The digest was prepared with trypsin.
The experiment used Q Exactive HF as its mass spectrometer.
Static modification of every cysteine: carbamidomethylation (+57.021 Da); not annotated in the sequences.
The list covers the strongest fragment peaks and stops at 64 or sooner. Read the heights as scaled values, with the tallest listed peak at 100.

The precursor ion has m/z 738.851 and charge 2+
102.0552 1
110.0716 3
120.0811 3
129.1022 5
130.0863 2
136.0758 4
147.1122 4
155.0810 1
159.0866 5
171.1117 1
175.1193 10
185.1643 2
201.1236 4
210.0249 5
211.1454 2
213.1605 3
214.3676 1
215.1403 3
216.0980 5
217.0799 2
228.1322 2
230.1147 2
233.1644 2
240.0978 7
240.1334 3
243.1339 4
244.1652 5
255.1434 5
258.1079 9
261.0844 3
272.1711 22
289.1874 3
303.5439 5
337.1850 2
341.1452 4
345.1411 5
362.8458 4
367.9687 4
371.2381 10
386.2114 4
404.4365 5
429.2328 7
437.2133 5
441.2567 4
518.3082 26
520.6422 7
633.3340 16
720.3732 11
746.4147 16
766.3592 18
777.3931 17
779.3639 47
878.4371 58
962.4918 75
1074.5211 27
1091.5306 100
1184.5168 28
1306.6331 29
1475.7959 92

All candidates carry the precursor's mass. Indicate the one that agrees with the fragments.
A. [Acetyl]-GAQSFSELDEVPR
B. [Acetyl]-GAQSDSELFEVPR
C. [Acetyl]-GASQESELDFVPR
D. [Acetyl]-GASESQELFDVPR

Option C, [Acetyl]-GASQESELDFVPR.

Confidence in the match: 99%
Peak identities:
102.0552  Imm-E
120.0811  Imm-F
175.1193  y1
215.1403  internal-EL-CO
216.0980  internal-SQ
217.0799  internal-ES
230.1147  a3
240.0978  b3-H2O
243.1339  internal-EL
255.1434  y2-NH3
258.1079  b3
272.1711  y2
345.1411  internal-SQE
371.2381  y3
429.2328  y7-H2O^2
518.3082  y4
633.3340  y5
746.4147  y6
962.4918  y8
1074.5211  y9-NH3
1091.5306  y9
1306.6331  y11
Another precursor seems to contribute: LGEHNIDVLEGNEQFINAAK, charge 3, m/z 737.71; its peaks: y1 147.1122, b2 171.1117, y3 289.1874, b4 437.2133, b7 779.3639, b8 878.4371